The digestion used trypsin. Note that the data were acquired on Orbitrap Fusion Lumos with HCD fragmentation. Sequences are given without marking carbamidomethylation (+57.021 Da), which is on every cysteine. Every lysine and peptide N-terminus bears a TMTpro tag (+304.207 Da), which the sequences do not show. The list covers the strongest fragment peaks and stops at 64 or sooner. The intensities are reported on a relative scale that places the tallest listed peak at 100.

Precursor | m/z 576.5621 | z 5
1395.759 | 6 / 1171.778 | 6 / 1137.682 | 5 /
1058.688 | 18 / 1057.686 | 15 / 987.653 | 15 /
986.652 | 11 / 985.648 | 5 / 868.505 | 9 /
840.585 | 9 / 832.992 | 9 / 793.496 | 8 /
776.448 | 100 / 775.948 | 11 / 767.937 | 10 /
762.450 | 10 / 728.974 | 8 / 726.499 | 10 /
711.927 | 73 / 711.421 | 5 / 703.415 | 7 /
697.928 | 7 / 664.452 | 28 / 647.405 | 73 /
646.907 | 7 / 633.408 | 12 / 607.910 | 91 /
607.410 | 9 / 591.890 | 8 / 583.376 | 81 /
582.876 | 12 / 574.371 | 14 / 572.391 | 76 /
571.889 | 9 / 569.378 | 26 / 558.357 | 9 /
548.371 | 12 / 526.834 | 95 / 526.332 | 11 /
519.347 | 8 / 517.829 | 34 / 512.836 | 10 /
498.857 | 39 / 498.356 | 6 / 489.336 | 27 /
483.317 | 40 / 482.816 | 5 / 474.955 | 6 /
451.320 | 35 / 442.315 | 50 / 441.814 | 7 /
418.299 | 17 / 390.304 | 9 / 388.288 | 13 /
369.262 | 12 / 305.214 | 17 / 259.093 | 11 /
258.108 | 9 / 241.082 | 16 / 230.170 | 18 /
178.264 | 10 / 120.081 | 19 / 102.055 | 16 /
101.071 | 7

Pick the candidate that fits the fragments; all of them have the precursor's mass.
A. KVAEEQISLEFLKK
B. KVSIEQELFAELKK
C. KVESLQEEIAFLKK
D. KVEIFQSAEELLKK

Best fit: C

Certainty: 99%
Assigned peaks: 101.071: imm Q, 102.055: imm E, 120.081: imm F, 241.082: EE-18 internal, 258.108: QE internal, 259.093: EE internal, 305.214: tag ion, 369.262: b1^2, 442.315: y2^2, 451.320: y1, 483.317: b3^2, 498.857: y3^2, 517.829: b4-18^2, 526.834: b4^2, 572.391: y4^2, 574.371: b5-18^2, 583.376: b5^2, 607.910: y5^2, 647.405: b6^2, 664.452: y6^2, 703.415: b7-17^2, 711.927: b7^2, 728.974: y7^2, 767.937: b8-17^2, 776.448: b8^2, 793.496: y8^2, 832.992: b9^2, 868.505: b10^2